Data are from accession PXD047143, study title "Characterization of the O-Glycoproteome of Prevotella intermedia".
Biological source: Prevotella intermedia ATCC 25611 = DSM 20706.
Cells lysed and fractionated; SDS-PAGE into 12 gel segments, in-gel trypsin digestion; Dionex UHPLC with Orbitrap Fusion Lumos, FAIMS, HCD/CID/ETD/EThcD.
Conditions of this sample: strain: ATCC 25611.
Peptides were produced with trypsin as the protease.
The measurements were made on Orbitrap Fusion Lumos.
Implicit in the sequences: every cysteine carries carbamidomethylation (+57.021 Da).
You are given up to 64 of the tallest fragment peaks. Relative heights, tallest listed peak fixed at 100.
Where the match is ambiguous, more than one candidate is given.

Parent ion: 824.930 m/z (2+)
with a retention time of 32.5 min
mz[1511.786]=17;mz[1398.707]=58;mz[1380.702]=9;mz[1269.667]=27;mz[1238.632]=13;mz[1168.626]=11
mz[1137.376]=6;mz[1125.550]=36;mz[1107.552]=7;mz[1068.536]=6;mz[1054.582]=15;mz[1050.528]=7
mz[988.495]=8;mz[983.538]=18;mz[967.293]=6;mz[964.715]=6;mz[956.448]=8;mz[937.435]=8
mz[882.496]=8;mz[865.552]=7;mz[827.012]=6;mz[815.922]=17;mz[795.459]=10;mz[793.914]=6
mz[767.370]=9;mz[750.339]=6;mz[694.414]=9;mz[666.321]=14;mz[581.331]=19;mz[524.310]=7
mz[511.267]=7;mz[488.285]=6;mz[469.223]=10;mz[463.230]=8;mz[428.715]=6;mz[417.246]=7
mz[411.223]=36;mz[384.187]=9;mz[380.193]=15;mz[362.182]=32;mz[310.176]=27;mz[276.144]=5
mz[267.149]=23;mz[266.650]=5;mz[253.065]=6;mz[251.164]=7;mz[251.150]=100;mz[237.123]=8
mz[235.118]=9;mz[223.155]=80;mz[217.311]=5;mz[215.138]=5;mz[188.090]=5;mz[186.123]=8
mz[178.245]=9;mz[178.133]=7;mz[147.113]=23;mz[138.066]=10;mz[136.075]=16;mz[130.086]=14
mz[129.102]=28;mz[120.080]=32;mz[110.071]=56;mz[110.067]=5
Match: HLETNATSTLGITYK (0.99)
Calculated mass: 1647.8468 Da | Matched intensity: 78% | Bonds covered: 14 of 14 | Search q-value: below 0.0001 | Observed mass: 1647.845 Da
Peak labels: 251.150 b2, 223.155 a2, 1398.707 y13, 110.071 immonium H, 1125.550 b11, 411.223 y3, 362.182 b3-H2O, 129.102 y1-H2O, 1269.667 y12, 310.176 y2, 147.113 y1, 581.331 y5, 983.538 y9, 815.922 precursor-H2O++, 1511.786 y14, 136.075 immonium Y, 1054.582 y10, 380.193 b3, 130.086 y1-NH3, 666.321 b6, 1238.632 b12, 1168.626 y11, 469.223 b9-H2O++, 795.459 y7, 1380.702 y13-H2O, 384.187 b7++, 767.370 b7, 694.414 y6, 882.496 y8, 937.435 b9-H2O, 463.230 b4-H2O, 524.310 y4, 1050.528 b10-H2O, 1107.552 b11-H2O, 1068.536 b10, 750.339 b7-NH3, 215.138 internal TL